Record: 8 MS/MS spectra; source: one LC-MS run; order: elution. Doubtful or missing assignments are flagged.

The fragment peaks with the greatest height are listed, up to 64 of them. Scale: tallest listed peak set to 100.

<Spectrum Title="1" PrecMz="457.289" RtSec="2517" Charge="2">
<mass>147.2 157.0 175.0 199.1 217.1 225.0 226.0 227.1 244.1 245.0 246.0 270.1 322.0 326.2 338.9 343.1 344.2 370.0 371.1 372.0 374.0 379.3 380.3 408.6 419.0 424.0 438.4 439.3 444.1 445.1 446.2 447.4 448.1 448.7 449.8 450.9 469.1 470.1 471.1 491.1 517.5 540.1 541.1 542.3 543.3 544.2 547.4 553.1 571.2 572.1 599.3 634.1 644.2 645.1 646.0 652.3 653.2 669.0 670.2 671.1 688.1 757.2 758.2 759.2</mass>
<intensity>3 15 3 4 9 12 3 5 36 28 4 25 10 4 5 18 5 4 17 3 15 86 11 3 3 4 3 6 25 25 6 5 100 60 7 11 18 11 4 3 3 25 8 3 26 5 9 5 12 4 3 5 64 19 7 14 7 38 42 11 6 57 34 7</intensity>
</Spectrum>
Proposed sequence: GVLTVTVPK
ID confidence: 99%
Other possibilities: -
Modified residues: none
Bond coverage: 6 of 8
Termini: one end was not made by the enzyme
Peak assignments: 157.0 -> b2, 227.1 -> y2-NH3, 244.1 -> y2, 270.1 -> b3, 326.2 -> y3-NH3, 343.1 -> y3, 371.1 -> b4, 372.0 -> b4 isotope, 379.3 -> y7++, 444.1 -> y4, 448.1 -> p-H2O++, 543.3 -> y5, 544.2 -> y5 isotope, 553.1 -> b6-H2O, 571.2 -> b6, 572.1 -> b6 isotope, 644.2 -> y6, 645.1 -> y6 isotope, 652.3 -> b7-H2O, 653.2 -> b7-H2O isotope, 670.2 -> b7, 671.1 -> b7 isotope, 757.2 -> y7, 758.2 -> y7 isotope

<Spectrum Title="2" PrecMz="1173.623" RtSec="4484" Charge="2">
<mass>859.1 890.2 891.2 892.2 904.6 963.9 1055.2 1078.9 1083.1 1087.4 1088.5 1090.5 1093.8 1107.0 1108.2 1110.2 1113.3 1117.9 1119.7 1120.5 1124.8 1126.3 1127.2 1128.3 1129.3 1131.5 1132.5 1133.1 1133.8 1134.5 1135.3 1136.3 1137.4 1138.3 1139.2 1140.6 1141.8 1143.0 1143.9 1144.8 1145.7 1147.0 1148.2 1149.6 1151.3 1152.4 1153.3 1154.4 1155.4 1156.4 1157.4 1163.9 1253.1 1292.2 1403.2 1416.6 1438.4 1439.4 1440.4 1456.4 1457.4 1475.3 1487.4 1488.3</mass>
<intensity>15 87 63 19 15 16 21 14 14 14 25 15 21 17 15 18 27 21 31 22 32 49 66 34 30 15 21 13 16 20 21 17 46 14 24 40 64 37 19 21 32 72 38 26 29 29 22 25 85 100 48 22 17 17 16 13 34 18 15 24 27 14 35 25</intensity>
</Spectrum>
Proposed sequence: unassigned

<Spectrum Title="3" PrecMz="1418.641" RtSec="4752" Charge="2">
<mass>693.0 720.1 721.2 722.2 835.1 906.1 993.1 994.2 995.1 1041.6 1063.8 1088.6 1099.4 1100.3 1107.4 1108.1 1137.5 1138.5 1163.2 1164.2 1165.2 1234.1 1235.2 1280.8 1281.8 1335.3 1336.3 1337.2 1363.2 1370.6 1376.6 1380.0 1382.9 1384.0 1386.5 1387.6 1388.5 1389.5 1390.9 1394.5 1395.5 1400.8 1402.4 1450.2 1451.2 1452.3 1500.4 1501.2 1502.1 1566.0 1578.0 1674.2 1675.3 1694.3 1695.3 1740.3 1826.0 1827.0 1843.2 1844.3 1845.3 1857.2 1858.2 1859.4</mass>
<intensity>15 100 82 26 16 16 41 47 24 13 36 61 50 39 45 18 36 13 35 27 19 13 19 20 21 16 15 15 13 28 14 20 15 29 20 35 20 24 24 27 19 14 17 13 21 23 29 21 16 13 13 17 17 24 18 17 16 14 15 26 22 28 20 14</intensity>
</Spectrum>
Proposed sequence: YLTGEFPGDYGWDTAGLSADPETFAR
ID confidence: 90%
Other possibilities: -
Modified residues: none
Bond coverage: 10 of 25
Termini: one end was not made by the enzyme
Peak assignments: 693.0 -> b6-H2O, 720.1 -> y6, 835.1 -> y7, 906.1 -> y8, 993.1 -> y9, 1063.8 -> y20++, 1137.5 -> y21++, 1163.2 -> y11, 1164.2 -> y11 isotope, 1335.3 -> y13, 1336.3 -> y13 isotope, 1337.2 -> y25++, 1386.5 -> b12

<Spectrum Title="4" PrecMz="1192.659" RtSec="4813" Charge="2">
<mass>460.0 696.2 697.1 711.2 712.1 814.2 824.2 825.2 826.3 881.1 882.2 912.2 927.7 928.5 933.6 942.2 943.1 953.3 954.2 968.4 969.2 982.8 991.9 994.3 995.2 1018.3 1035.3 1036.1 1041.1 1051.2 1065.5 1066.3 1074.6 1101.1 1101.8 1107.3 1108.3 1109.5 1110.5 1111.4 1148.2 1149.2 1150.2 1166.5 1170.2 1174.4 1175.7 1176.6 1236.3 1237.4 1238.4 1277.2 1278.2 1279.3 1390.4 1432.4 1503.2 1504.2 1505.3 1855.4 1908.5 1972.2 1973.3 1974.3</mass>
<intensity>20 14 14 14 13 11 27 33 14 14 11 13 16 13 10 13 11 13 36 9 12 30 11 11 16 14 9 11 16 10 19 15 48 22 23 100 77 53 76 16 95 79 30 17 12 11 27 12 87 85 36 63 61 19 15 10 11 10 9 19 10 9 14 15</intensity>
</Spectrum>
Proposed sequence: GLIKPGESVLIEPTSGNTGIALAF
ID confidence: 90%
Other possibilities: -
Modified residues: none
Bond coverage: 6 of 23
Termini: one end was not made by the enzyme
Peak assignments: 881.1 -> b9, 994.3 -> b10, 1051.2 -> y11, 1074.6 -> b22++, 1107.3 -> b11, 1108.3 -> b11 isotope, 1148.2 -> y12, 1149.2 -> y12 isotope, 1236.3 -> b12, 1237.4 -> b12 isotope, 1277.2 -> y13, 1278.2 -> y13 isotope, 1390.4 -> y14

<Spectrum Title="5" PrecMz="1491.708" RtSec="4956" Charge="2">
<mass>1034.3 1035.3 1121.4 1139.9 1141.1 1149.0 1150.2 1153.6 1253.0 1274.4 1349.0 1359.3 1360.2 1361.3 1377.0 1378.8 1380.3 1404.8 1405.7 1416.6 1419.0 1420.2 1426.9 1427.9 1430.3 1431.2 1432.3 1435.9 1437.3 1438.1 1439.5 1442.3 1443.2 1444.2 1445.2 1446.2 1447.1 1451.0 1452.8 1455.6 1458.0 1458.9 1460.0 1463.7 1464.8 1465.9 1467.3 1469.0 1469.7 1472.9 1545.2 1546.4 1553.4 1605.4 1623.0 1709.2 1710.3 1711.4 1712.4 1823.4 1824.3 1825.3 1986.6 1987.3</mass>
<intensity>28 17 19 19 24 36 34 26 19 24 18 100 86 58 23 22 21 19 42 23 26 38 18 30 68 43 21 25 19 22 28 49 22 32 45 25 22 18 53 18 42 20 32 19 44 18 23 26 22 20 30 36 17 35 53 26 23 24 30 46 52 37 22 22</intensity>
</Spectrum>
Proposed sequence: TAGGPFYITSYDYDAPIDEYGLLSQPK selected as M+1
ID confidence: 55%
Other possibilities: -
Peak assignments: 1034.3 -> y9, 1035.3 -> y9 isotope

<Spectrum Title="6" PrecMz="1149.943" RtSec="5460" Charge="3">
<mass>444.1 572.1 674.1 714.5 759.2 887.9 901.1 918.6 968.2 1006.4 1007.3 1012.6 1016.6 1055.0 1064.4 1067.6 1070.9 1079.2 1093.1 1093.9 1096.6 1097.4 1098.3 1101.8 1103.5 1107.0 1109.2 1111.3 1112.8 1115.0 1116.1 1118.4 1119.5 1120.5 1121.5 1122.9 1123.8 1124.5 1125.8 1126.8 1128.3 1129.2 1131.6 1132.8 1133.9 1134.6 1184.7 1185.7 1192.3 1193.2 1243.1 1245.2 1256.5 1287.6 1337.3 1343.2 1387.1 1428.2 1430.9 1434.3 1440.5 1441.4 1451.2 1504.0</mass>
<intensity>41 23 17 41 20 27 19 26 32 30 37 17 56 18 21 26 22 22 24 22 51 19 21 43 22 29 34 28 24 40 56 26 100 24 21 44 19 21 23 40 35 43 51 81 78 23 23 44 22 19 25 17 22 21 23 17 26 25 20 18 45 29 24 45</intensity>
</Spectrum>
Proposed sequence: TLANQPEVLLLDEPTSALDPISTQNIEDALVK
ID confidence: 60%
Other possibilities: -
Peak assignments: 674.1 -> y6, 714.5 -> y13++, 1006.4 -> y19++, 1012.6 -> y9-NH3, 1070.9 -> y20++, 1116.1 -> b21++

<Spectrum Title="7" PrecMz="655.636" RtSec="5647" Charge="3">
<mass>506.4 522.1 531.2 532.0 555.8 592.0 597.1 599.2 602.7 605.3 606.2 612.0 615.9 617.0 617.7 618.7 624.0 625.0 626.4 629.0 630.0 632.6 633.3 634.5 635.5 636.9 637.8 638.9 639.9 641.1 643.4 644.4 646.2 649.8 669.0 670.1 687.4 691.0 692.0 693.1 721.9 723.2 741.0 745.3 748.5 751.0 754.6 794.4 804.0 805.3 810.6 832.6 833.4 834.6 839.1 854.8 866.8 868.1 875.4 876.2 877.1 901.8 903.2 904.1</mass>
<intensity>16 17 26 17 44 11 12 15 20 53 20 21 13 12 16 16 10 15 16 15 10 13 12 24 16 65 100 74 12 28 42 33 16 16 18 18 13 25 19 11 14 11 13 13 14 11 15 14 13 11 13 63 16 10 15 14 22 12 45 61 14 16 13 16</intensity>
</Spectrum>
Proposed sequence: DVMDMVLVTQYFDTMR selected as M+1
ID confidence: 90%
Other possibilities: -
Modified residues: none
Bond coverage: 6 of 15
Peak assignments: 522.1 -> y4, 531.2 -> y8++, 592.0 -> b5, 637.8 -> y10++, 669.0 -> y5, 691.0 -> b6, 875.4 -> y14++, 903.2 -> b8

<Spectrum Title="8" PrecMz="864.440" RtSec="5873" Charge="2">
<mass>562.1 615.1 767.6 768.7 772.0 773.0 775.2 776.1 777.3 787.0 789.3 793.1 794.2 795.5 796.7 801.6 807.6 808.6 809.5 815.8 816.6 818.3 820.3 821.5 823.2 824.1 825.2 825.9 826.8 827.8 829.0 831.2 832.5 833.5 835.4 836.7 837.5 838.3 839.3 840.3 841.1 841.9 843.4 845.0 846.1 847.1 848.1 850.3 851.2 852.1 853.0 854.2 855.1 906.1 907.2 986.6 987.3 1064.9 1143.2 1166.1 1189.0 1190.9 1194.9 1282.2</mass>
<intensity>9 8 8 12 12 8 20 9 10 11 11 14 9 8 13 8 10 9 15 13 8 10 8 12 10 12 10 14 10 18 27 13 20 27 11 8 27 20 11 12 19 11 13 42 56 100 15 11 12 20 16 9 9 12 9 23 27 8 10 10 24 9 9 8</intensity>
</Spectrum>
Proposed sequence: no confident match

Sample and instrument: Proteins were subjected to digestion with trypsin. Fragmentation technique: CID. Fragment m/z values are accurate only to about 0.5.